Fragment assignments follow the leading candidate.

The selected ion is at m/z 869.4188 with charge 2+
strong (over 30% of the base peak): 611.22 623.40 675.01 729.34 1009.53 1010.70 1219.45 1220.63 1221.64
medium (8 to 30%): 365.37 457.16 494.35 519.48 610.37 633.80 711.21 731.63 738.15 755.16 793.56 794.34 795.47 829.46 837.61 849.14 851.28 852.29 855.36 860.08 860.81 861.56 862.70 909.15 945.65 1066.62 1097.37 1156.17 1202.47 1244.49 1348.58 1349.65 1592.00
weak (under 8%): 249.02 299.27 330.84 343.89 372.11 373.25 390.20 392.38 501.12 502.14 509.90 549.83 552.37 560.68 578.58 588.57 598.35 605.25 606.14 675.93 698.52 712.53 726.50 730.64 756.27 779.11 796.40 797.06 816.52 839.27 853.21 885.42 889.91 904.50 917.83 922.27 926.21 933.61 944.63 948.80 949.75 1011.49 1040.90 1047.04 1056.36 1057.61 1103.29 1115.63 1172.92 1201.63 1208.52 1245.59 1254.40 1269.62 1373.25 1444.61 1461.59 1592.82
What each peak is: y3 (365.37), y4 (494.35), y5 (623.40), y7 (793.56), y9 (1009.53), y11 (1219.45), y11++ (610.37), y12 (1348.58), y12++ (675.01), y13++ (731.63), b3 (390.20), b4 (519.48), b6 (729.34), b7 (816.52), b8 (945.65), b10 (1115.63), b11 (1244.49), y8-H2O (904.50), y11-H2O (1201.63), b5-H2O (598.35), b6-NH3 (712.53), b14 or y14-NH3 (1592.00), parent-H2O++ (860.81), y9 isotope (1010.70), b11 isotope (1245.59), y12 isotope (1349.65)
Candidate: EFIQ[+0.9840]PISEGIEEAM[+15.9949]K
How sure: confident
Close rivals: n/a
PTMs: deamidation on Q4 and oxidation on M14
Matched intensity: 45%
Cleavages seen: 9 of 14
Observed mass: 1736.823 Da

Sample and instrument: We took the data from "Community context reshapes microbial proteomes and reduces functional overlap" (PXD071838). Digestion was done with trypsin. The fragmentation method was CID. Fragments were measured at unit resolution, so match them within 0.5 m/z.